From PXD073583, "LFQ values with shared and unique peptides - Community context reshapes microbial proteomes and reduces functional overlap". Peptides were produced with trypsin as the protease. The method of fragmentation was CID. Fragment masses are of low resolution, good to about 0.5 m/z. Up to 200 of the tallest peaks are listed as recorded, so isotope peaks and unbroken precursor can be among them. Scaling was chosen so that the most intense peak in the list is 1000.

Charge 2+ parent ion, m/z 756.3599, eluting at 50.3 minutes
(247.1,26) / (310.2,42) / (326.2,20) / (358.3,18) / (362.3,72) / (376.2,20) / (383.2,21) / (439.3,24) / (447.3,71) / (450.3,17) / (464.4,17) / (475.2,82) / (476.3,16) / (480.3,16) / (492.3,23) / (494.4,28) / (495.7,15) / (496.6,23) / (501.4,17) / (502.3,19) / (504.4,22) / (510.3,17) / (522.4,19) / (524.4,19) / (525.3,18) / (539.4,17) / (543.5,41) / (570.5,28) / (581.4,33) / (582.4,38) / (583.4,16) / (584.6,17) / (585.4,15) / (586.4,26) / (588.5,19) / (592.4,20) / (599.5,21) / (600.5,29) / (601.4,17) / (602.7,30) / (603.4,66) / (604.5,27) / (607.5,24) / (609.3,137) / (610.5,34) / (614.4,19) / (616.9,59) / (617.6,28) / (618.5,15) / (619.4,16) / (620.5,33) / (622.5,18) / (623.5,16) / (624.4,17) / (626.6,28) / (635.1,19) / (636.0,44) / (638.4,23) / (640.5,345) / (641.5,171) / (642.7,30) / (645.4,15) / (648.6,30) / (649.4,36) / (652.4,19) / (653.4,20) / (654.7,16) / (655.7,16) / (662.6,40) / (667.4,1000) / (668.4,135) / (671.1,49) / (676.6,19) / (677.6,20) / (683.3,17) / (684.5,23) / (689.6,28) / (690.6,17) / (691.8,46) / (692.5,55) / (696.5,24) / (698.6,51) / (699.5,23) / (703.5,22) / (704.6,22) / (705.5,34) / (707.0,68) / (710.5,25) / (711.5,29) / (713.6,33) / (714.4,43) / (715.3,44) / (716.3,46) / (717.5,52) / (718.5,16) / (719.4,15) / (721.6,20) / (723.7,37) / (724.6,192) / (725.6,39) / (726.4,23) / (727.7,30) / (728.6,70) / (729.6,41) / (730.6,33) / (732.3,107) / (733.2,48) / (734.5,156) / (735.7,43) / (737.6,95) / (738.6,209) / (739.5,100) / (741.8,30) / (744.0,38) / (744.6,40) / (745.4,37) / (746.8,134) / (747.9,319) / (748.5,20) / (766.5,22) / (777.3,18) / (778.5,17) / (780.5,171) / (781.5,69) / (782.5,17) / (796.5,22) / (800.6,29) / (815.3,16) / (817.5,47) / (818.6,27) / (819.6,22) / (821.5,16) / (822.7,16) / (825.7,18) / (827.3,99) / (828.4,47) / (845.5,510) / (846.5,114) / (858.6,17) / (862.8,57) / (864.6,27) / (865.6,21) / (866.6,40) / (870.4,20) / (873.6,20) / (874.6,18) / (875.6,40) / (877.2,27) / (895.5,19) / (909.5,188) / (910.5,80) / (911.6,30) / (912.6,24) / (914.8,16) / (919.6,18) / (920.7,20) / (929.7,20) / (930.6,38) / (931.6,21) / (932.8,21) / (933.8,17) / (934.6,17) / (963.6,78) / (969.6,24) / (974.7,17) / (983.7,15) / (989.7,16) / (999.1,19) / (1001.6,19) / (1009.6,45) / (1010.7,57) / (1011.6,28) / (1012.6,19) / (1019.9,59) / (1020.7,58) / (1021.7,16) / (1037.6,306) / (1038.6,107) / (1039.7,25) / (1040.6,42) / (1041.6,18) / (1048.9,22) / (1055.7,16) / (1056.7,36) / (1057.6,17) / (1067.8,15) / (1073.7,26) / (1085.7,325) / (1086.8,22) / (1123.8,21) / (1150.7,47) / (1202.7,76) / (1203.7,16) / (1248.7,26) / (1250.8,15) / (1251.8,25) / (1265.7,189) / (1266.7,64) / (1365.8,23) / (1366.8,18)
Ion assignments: 310.2 = y_2+ +YK, 439.3 = y_3+ +E, 667.4 = y_5+ +PM, 780.5 = y_6+ +I, 909.5 = y_7+ +E, 1037.6 = y_8+ +Q, 1150.7 = y_9+ +I, 1265.7 = y_10+ +D, 247.1 = b_2+ +VM(+15.99), 362.3 = b_3+ +D, 475.2 = b_4+ +I, 603.4 = b_5+ +Q, 732.3 = b_6+ +E, 845.5 = b_7+ +I, 586.4 = b_5-NH3+, 714.4 = b_6-H2O+, 715.3 = b_6-NH3+, 447.3 = a_4+, 476.3 = b_4+ M+1, 604.5 = b_5+ M+1, 668.4 = y_5+ M+1, 733.2 = b_6+ M+1, 781.5 = y_6+ M+1, 846.5 = b_7+ M+1, 910.5 = y_7+ M+1, 1038.6 = y_8+ M+1, 1266.7 = y_10+ M+1
Proposed peptides:
* VM(+15.99)DIQEIPMEYK	99%
Mods: oxidation on M2
Elemental formula: C66H106N14O22S2
Matched intensity: 36%
Cleavages seen: 8 of 11
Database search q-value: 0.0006
Taxon: Butyrivibrio fibrisolvens
Measured neutral mass: 1510.705 Da